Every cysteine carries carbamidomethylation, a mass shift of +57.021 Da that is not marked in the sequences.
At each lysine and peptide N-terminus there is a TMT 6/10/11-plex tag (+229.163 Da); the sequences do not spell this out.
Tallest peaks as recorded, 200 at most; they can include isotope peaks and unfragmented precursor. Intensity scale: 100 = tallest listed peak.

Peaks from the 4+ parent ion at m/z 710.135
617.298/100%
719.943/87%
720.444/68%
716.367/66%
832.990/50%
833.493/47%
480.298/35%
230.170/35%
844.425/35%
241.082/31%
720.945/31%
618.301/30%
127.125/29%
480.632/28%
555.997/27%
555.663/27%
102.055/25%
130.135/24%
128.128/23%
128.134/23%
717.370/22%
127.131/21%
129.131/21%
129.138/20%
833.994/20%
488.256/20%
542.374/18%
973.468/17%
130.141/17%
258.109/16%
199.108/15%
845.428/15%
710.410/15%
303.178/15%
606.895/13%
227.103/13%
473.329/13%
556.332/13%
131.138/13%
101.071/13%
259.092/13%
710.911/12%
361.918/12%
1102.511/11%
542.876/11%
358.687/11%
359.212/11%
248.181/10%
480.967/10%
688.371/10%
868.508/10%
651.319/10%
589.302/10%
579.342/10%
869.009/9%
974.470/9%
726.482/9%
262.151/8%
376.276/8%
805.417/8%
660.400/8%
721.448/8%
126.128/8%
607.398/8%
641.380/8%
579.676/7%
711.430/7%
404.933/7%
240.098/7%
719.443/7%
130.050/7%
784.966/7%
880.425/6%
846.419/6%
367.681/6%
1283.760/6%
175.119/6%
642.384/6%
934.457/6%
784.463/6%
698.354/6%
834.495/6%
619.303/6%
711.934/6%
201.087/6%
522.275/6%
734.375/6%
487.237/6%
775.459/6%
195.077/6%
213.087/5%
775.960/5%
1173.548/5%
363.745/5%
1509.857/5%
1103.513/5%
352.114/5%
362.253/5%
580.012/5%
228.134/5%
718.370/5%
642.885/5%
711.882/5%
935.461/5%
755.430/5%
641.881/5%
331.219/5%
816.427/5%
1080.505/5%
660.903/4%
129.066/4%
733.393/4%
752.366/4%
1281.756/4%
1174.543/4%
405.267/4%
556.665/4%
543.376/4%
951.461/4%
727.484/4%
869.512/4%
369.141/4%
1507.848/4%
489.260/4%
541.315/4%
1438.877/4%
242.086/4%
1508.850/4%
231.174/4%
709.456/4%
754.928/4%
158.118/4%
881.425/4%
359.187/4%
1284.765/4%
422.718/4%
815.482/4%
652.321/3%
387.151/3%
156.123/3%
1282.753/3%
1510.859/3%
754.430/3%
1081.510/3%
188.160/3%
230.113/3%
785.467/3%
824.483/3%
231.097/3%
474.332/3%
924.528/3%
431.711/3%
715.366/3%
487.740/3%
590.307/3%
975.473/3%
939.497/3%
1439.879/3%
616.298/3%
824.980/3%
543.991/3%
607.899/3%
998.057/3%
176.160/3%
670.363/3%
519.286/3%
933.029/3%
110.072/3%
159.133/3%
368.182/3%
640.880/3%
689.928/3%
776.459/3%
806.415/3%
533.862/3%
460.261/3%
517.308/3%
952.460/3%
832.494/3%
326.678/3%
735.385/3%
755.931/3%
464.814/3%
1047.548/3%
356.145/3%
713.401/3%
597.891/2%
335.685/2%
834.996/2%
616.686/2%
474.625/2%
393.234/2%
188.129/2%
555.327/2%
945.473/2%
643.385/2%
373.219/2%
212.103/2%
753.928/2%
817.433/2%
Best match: EEEVQEEAPEPEEKPRPK (confidence 0.99)
Mods: only the fixed ones
Elemental formula: C115[13C]12H204N27[15N]3O42
Calculated monoisotopic mass: 2836.5063 Da
Share of listed intensity explained: 78%
Cleavages seen: 15 of 17
Cleavage: one end was not made by the enzyme
Ions assigned: [(617.30, "b3"), (719.94, "y8++"), (720.44, "y8++ M+1"), (716.37, "b4"), (832.99, "y10++"), (833.49, "y10++ M+1"), (480.30, "y8+++"), (230.17, "intact tag"), (844.43, "b5"), (241.08, "internal EE-H2O"), (720.95, "y8++ M+2"), (618.30, "b3 M+1"), (127.13, "reporter"), (480.63, "y8+++ M+1"), (556.00, "y10+++ M+1"), (555.66, "y10+++"), (102.06, "imm E"), (130.14, "reporter"), (128.13, "reporter"), (128.13, "reporter"), (717.37, "b4 M+1"), (127.13, "reporter"), (129.13, "reporter"), (129.14, "reporter"), (833.99, "y10++ M+2"), (488.26, "b2"), (542.37, "y5++"), (973.47, "b6"), (130.14, "reporter"), (258.11, "internal QE"), (199.11, "internal PE-CO"), (845.43, "b5 M+1"), (606.90, "y6++"), (227.10, "internal PE"), (473.33, "y2"), (556.33, "y10+++ M+2"), (131.14, "reporter"), (101.07, "imm Q"), (259.09, "internal EE"), (361.92, "y5+++"), (1102.51, "b7"), (542.88, "y5++ M+1"), (359.21, "b1"), (480.97, "y8+++ M+2"), (688.37, "a4"), (868.51, "y11++"), (589.30, "a3"), (579.34, "y11+++"), (869.01, "y11++ M+1"), (974.47, "b6 M+1"), (726.48, "y4"), (376.28, "y1"), (721.45, "y8++ M+3"), (126.13, "reporter"), (607.40, "y6++ M+1"), (579.68, "y11+++ M+1"), (404.93, "y6+++"), (240.10, "internal QE-H2O"), (784.97, "y9++ M+1"), (784.46, "y9++"), (698.35, "b4-H2O"), (834.50, "y10++ M+3"), (619.30, "b3 M+2"), (201.09, "internal EA"), (775.46, "y9-H2O++"), (775.96, "y9-H2O++ M+1"), (1173.55, "b8"), (363.75, "y4++"), (1103.51, "b7 M+1"), (362.25, "y5+++ M+1"), (580.01, "y11+++ M+2"), (228.13, "internal VQ"), (718.37, "b4 M+2"), (331.22, "a1"), (816.43, "a5"), (1174.54, "b8 M+1"), (405.27, "y6+++ M+1"), (556.67, "y10+++ M+3"), (543.38, "y5++ M+2"), (727.48, "y4 M+1"), (869.51, "y11++ M+2"), (369.14, "internal QEE-H2O"), (489.26, "b2 M+1"), (1438.88, "y8"), (242.09, "internal EE-H2O M+1"), (231.17, "intact tag M+1"), (387.15, "internal QEE"), (230.11, "internal QE-CO"), (785.47, "y9++ M+2"), (824.48, "y10-NH3++"), (231.10, "internal EE-CO"), (474.33, "y2 M+1"), (590.31, "a3 M+1"), (975.47, "b6 M+2"), (939.50, "internal PEPEEK"), (1439.88, "y8 M+1"), (824.98, "y10-NH3++ M+1"), (607.90, "y6++ M+2"), (933.03, "y12++"), (776.46, "y9-H2O++ M+2"), (533.86, "y5-NH3++"), (460.26, "a2"), (356.15, "internal EPE"), (713.40, "internal PEEK"), (597.89, "y6-H2O++"), (945.47, "a6"), (817.43, "a5 M+1")]

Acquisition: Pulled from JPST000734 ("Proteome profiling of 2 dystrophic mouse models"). This sample is of Mus musculus origin. The sample: strain: C57BL/6 background; material: tibialis anterior muscle; health: mixed: healthy and Duchenne muscular dystrophy models; time: 16 weeks of age; multiplexed genotypes: wild type, mdx, mdx52 (3 mice each); fraction: IEF fraction 37. Cleavage enzyme: trypsin. Mass spectrometer: Q Exactive. Fragmentation method: HCD.